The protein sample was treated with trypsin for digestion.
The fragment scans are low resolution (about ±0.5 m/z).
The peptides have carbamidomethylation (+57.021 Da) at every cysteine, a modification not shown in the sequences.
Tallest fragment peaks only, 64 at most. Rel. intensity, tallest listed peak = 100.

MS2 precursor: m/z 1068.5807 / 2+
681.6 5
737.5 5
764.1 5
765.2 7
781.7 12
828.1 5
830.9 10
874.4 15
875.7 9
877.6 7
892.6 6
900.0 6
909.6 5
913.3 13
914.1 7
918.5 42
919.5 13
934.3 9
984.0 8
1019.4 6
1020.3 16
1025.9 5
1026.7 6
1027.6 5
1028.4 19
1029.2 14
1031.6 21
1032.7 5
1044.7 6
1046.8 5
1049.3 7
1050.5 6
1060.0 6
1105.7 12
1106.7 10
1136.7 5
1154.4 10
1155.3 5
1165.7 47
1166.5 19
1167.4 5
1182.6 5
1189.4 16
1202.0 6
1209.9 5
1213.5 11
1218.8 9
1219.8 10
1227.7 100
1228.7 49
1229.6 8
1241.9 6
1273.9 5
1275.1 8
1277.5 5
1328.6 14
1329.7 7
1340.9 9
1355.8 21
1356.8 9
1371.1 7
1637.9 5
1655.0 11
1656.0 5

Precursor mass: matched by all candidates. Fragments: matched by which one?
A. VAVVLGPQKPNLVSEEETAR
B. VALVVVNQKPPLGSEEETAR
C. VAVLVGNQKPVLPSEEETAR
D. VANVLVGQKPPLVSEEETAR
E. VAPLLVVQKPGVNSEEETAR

C, i.e. VAVLVGNQKPVLPSEEETAR. Totals of matched b and y ions: 8 for A, 6 for B, 15 for C, 7 for D and 4 for E.

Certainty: 99%
Interpreted peaks:
m/z 781.7: b8
m/z 828.1: y15^2+
m/z 877.6: y16^2+
m/z 892.6: b9-NH3
m/z 909.6: b9
m/z 918.5: y8
m/z 919.5: y8 M+1
m/z 934.3: y17^2+
m/z 1031.6: y9
m/z 1032.7: y9 M+1
m/z 1105.7: b11
m/z 1106.7: b11 M+1
m/z 1218.8: b12
m/z 1227.7: y11
m/z 1228.7: y11 M+1
m/z 1355.8: y12
m/z 1356.8: y12 M+1
m/z 1637.9: y15-NH3
m/z 1655.0: y15
m/z 1656.0: y15 M+1